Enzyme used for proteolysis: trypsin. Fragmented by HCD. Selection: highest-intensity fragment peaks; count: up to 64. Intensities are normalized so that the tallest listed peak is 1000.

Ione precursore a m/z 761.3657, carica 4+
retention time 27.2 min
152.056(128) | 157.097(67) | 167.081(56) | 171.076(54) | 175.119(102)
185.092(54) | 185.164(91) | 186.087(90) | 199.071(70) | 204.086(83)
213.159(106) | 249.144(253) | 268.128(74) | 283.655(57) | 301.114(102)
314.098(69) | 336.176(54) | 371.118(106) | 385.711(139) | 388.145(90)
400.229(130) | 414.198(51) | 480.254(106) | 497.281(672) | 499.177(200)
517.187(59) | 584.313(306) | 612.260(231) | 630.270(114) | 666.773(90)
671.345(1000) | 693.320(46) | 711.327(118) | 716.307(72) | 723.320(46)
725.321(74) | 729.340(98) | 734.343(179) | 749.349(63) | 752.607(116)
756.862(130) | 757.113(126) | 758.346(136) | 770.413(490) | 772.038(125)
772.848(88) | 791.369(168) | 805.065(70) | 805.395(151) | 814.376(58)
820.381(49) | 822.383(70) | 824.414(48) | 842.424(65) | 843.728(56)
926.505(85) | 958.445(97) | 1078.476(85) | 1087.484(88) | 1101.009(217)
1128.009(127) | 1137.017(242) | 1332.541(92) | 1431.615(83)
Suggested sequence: ESDGQLVLPSTPAHTHSDEDGVVSSPPQR
Posterior probability: 90%
Modified residues: none
Precursor mass error: +0.3 ppm
Explained intensity: 86%
Bond coverage: 13 of 28
Neutral mass: 3041.434 Da
Residues the ladder does not order: E1-Q5, P9-T11, P12-D20, P27-Q28
Peak annotations:
y1+	175.12
y3+	400.23
y4+	497.28
y4++	249.14
y5+	584.31
y6+	671.35
y6++	336.18
y7+	770.41
y7++	385.71
y9+	926.51
y18++	958.45
y21++	1101.01
y21+++	734.34
y22+++	772.04
y23+++	805.07
b5+	517.19
b6+	630.27
b7+	729.34
b8+	842.42
b21++	1087.48
b21+++	725.32
b22++	1137.02
b22+++	758.35
b23+++	791.37
b24+++	820.38
y4-NH3+	480.25
y5-H2O++	283.66
b2-H2O+	199.07
b3-H2O+	314.10
b4-H2O+	371.12
b5-H2O+	499.18
b6-H2O+	612.26
b7-H2O+	711.33
b8-H2O+	824.41
b21-H2O++	1078.48
b22-H2O++	1128.01
p-H2O++++	756.86
p-NH3++++	757.11
int GV	157.10
int PS-H2O	167.08
int PS	185.09
int LV-CO	185.16
int GQ	186.09
int LV	213.16
int DGQ	301.11
int SDGQ	388.15
int DGQL	414.20
y23+++ isotope	805.40